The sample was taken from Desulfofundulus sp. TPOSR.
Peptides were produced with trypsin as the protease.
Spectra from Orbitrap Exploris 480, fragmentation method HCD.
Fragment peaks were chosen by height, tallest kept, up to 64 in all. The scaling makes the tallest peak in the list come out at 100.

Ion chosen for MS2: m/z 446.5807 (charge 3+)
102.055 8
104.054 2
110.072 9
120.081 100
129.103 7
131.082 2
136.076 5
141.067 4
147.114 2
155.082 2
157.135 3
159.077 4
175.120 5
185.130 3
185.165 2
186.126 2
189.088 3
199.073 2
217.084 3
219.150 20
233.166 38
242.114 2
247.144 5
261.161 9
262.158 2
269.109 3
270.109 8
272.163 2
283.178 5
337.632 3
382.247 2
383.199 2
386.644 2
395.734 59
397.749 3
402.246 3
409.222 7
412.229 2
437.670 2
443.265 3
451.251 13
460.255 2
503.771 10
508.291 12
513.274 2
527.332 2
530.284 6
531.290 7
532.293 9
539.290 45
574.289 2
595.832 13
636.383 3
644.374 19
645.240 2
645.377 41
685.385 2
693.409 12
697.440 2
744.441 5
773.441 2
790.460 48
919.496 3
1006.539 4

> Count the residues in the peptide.
It contains 12 residues.

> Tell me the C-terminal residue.
Arginine (R)

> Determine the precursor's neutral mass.
1336.720 Da. Working: subtract the proton mass 1.00728 from the m/z, then multiply by 3.

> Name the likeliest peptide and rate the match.
#1 FLASEPGKVFSR [very high]

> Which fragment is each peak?
102.055 → immonium E
120.081 → immonium F
131.082 → int(AS-CO)
141.067 → int(AS-H2O)
155.082 → int(PG)
157.135 → int(LA-CO)
159.077 → int(AS)
175.120 → y1+
185.130 → int(LA)
186.126 → int(GK)
189.088 → int(SE-CO)
199.073 → int(SE-H2O)
217.084 → int(SE)
219.150 → int(VF-CO)
233.166 → a2+
247.144 → int(VF)
261.161 → b2+
272.163 → int(LAS)
283.178 → int(PGK)
382.247 → int(PGKV)
395.734 → y7++
409.222 → y3+
451.251 → y8-H2O++
460.255 → y8++
503.771 → y9++
508.291 → y4+
530.284 → b10-NH3++
539.290 → y10++
595.832 → y11++
636.383 → y5+
693.409 → y6+
773.441 → y7-NH3+
790.460 → y7+
919.496 → y8+
1006.539 → y9+

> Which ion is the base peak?
The m/z 120.081 peak is immonium F, meaning the immonium ion of phenylalanine.